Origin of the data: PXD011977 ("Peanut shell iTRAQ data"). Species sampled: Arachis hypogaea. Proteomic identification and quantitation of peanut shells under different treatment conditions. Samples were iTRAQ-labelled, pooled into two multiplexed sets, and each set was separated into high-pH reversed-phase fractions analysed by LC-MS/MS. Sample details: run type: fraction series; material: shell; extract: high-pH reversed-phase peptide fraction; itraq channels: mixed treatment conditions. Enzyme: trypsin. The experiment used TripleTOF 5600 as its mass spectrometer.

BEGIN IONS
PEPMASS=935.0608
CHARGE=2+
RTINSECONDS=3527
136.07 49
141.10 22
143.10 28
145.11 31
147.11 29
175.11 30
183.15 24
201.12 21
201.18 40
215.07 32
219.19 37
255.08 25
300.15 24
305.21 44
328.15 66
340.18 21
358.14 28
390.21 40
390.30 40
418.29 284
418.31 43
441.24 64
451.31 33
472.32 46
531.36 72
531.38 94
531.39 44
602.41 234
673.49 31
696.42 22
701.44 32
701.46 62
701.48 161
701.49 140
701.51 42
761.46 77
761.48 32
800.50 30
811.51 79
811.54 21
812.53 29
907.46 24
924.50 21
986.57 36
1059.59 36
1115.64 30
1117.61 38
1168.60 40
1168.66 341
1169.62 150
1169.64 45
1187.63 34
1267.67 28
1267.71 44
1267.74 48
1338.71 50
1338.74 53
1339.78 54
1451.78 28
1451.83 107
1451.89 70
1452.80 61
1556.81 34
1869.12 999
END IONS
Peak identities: 472.32 (y4) | 811.51 (y7) | 1168.66 (y10) | 1267.71 (y11) | 1338.74 (y12) | 1451.83 (y13) | 418.29 (b1) | 531.38 (b2) | 602.41 (b3) | 701.49 (b4) | 390.30 (a1) | 673.49 (a4) | 1869.12 (parent) | 358.14 (internal-PME) | 305.21 (tag ion)
Potential peptides:
  [iTRAQ8plex]-LLAVPMEPLELLAR (0.90)
Modified residues: an iTRAQ 8-plex tag on the N-terminus; Monoisotopic mass: 1868.1112 Da; Error: -2.2 ppm; Bond coverage: 6 of 13; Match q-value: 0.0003; Source protein: PWWP domain-containing protein (Ahy_B05g074535, A0A444YZ68); Residues whose order the peaks leave open: P5-E7, P8-E10, L11-R14